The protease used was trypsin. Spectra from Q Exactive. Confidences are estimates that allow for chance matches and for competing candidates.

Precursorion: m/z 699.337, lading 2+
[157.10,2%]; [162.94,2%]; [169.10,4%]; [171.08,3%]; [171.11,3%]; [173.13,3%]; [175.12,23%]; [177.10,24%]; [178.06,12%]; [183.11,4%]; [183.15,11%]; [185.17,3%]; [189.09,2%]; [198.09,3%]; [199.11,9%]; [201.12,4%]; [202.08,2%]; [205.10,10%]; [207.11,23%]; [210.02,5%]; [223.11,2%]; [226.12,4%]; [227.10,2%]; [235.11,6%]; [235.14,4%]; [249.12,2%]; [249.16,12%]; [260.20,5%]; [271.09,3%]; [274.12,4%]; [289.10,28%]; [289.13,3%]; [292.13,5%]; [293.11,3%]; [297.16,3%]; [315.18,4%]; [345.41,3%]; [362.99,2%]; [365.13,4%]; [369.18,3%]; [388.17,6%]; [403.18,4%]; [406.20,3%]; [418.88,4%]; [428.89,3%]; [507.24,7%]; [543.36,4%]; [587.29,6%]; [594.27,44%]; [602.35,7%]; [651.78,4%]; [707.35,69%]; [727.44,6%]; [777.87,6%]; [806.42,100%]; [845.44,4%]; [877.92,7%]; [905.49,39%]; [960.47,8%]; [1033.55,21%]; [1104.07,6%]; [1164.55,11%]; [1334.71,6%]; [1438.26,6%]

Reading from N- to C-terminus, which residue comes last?
Arginine, i.e. R.

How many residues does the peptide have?
Residues: 12.

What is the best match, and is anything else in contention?
GFC(cam)QVVISSNMR - 99%

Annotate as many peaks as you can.
int(IS-CO) 173.13
y1 175.12
a2 177.10
int(IS-H2O) 183.11
int(IS) 201.12
int(SN) 202.08
b2 205.10
int(C(cam)Q) 289.10
b3 365.13
int(C(cam)QV) 388.17
y3-NH3 403.18
y4 507.24
y5 594.27
y6 707.35
y7 806.42
y8 905.49
y9 1033.55